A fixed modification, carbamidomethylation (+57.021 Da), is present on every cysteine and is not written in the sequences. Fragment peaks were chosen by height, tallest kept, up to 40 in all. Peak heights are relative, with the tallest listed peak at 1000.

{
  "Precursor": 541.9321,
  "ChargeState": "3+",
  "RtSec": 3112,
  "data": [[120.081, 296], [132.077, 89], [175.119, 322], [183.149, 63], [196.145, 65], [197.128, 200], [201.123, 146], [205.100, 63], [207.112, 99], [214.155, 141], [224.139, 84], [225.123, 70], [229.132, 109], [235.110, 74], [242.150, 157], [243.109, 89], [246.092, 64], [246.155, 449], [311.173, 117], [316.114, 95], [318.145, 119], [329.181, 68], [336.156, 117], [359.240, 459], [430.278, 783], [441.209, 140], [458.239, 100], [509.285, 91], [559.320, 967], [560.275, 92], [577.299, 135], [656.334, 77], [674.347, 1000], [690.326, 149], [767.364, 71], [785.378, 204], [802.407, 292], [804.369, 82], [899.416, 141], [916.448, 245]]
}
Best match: QLSFTMNQDEAIAR, probability 99%
Mods: none; Theoretical neutral mass: 1622.7723 Da; Precursor error: +1.4 ppm; Bond coverage: 11 of 13; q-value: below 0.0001; Observed mass: 1622.774 Da
Labelled peaks: 120.081: imm(F), 175.119: y1, 201.123: int. LS, 207.112: int. SF-CO, 214.155: a2, 224.139: b2-H2O, 225.123: b2-NH3, 229.132: y2-NH3, 235.110: int. SF, 242.150: b2, 243.109: int. NQ, 246.092: int. MN, 246.155: y2, 311.173: b3-H2O, 316.114: int. DEA, 318.145: int. SFT-H2O, 329.181: b3, 336.156: int. SFT, 359.240: y3, 430.278: y4, 458.239: b4-H2O, 559.320: y5, 560.275: b5-NH3, 577.299: b5, 656.334: y6-H2O, 674.347: y6, 690.326: b6-H2O, 785.378: y7-NH3, 802.407: y7, 804.369: b7-H2O, 899.416: y8-NH3, 916.448: y8

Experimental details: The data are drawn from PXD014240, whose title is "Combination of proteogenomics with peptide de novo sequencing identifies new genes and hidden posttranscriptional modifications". The sample was prepared from Sordaria macrospora. Sample details: strain: R19027 (wild type); genotype: wild type; genome: PRJNA391581; material: mycelium; time: 7 days; medium: BMM liquid medium; method: trypsin digestion, pH 8. The protease here was trypsin.